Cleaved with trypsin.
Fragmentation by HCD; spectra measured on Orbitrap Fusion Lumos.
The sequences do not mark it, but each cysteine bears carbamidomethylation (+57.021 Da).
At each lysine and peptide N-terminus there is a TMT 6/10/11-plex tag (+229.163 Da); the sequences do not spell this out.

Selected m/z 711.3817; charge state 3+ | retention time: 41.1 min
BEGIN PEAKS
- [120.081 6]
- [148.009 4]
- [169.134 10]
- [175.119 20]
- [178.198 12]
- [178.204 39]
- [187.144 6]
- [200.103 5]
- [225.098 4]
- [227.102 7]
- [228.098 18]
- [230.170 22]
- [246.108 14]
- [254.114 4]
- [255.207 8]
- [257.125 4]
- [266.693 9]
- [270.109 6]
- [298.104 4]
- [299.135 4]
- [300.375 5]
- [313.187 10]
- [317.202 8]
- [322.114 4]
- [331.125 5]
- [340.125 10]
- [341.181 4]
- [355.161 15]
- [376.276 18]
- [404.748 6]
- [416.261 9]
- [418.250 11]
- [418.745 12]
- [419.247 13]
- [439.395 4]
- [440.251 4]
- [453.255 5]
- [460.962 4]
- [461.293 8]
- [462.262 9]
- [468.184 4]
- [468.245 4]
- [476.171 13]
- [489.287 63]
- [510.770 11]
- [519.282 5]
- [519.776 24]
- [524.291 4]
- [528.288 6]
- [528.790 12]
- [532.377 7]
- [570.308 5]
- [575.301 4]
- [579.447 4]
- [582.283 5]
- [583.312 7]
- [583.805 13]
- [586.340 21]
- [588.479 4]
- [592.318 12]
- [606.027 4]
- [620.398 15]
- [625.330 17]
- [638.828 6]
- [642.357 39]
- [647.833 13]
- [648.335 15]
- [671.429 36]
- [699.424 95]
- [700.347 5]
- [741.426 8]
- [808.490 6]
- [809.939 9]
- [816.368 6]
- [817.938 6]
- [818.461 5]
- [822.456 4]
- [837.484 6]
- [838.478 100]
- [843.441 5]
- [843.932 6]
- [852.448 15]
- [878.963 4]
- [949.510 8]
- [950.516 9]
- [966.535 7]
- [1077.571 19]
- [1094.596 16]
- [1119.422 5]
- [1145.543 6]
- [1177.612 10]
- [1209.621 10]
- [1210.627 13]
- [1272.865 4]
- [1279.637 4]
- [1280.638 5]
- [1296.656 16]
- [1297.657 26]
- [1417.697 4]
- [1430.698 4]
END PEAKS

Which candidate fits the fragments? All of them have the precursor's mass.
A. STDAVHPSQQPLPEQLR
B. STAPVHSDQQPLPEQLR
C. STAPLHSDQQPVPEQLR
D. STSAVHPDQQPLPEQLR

C

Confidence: 0.99
Matched peaks:
838.48	y7
699.42	b5
489.29	b3
642.36	y5
671.43	a5
519.78	b8++
230.17	whole tag
586.34	b4
175.12	y1
1077.57	y9-NH3
625.33	y5-NH3
1296.66	y11
1094.60	y9
355.16	int. PEQ
648.34	b10++ 13C
1210.63	y10 13C
583.81	b9++
647.83	b10++
418.75	b6++
418.25	b2
510.77	b8-H2O++
1209.62	y10
340.13	int. HSD
416.26	y3
462.26	b7++
950.52	y8-NH3 13C
949.51	y8-NH3
461.29	a3
741.43	y6
317.20	b1
966.54	y8
227.10	int. PE
638.83	b10-H2O++
453.26	b7-H2O++
1280.64	y11-NH3 13C
331.13	int. SDQ
1279.64	y11-NH3
225.10	int. HS
468.18	int. HSDQ
322.11	int. HSD-H2O
468.25	int. PEQL
257.13	int. QQ